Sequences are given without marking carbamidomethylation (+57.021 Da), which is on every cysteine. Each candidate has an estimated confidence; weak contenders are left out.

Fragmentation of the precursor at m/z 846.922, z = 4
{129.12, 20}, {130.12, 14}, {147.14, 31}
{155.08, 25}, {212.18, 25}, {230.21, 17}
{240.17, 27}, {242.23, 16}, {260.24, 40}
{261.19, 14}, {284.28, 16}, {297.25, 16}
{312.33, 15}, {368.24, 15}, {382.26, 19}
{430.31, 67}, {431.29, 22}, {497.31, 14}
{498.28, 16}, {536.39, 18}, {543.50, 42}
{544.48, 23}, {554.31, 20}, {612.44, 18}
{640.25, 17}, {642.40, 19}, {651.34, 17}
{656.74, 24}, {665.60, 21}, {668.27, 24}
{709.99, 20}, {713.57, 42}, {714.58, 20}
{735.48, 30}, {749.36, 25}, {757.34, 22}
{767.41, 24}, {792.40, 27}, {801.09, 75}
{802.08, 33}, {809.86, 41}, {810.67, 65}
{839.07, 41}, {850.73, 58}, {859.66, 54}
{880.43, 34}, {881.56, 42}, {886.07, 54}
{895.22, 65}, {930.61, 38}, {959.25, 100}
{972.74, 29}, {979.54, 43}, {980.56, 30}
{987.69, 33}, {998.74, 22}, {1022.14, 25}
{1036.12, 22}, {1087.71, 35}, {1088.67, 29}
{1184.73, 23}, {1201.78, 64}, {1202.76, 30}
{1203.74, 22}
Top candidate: EGDHDNVLVVGGHSDSVAAGPGINDDGSGIIGILK - near certain, 99%
Matched intensity: 55%
Source protein: Peptide hydrolase (FOXG_09102, A0A0J9VAF2)
Location: 235-269
Organism: Fusarium oxysporum
Order not shown by the fragments: E1-D5, V10-H13, S14-S16, P21-G22, D26-S28, G29-I30, G32-I33
Marked peaks: 147.14: y1, 260.24: y2, 430.31: y4, 543.50: y5, 713.57: y7, 972.74: y10, 1087.71: y11, 1201.78: y12, 554.31: b5, 668.27: b6, 767.41: b7, 880.43: b8, 979.54: b9, 665.60: b13^2, 809.86: b16^2, 859.66: b17^2, 895.22: b18^2, 930.61: b19^2, 959.25: b20^2, 1036.12: b22^2, 129.12: y1-H2O, 242.23: y2-H2O, 1184.73: y12-NH3, 651.34: b6-NH3, 749.36: b7-H2O, 998.74: b21-H2O^2, 431.29: y4+i, 714.58: y7+i, 980.56: b9+i, 1088.67: y11+i, 1202.76: y12+i

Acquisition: The sample derives from Fusarium oxysporum f. sp. lycopersici 4287. Conditions of this sample: strain: 4287; extract: secreted proteins, 3 kDa cutoff concentrate, in-gel trypsin digest. Peptides were produced with trypsin as the protease. The instrument was LTQ Orbitrap Elite. Fragment m/z values are accurate only to about 0.5.